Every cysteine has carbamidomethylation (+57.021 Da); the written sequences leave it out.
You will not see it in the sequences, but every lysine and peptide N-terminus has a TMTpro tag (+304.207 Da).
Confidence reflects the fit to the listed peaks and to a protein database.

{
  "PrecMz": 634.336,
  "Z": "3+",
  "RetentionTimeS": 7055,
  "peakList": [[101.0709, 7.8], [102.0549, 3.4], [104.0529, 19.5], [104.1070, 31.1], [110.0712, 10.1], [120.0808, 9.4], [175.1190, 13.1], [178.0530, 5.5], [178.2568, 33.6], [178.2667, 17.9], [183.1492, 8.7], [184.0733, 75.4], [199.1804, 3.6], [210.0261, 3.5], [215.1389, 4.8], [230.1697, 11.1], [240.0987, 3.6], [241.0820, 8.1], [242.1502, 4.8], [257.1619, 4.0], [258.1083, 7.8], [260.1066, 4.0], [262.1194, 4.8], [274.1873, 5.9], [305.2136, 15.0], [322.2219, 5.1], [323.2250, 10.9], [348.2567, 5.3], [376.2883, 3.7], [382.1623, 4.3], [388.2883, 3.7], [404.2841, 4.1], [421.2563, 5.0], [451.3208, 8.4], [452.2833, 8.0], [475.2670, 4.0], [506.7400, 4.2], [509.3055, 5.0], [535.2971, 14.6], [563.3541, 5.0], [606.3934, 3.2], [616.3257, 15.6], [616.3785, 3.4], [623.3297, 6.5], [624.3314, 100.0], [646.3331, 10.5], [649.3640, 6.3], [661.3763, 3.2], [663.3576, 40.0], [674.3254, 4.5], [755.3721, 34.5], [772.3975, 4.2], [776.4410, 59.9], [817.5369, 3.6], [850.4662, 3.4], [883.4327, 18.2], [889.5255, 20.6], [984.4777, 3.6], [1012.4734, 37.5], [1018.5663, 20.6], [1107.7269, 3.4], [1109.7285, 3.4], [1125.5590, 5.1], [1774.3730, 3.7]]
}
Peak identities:
175.1190 → y(1)
274.1873 → y(2)
421.2563 → y(3)
535.2971 → y(4)
663.3576 → y(5)
776.4410 → y(6)
889.5255 → y(7)
1018.5663 → y(8)
452.2833 → b(1)
509.3055 → b(2)
624.3314 → b(3)
755.3721 → b(4)
883.4327 → b(5)
1012.4734 → b(6)
1125.5590 → b(7)
257.1619 → y(2)-NH3
646.3331 → y(5)-NH3
984.4777 → a(6)
240.0987 → internal QE-H2O
242.1502 → internal IQ
258.1083 → internal QE
260.1066 → internal MQ
262.1194 → internal NF
101.0709 → immonium Q
102.0549 → immonium E
104.0529 → immonium M
120.0808 → immonium F
305.2136 → tag ion
Proposed peptides:
- FGDMQEIIQNFVR: 0.99
Modified residues: only the fixed ones
Calculated mass: 1899.9838 Da
Intensity explained: 59%
Bond coverage: 12 of 12
Precursor neutral mass: 1899.986 Da
Residues the ladder does not order: none

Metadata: The sample was sourced from Mus musculus. The peptides result from digestion with trypsin. The spectra come from Orbitrap Fusion Lumos, and fragmentation was by HCD.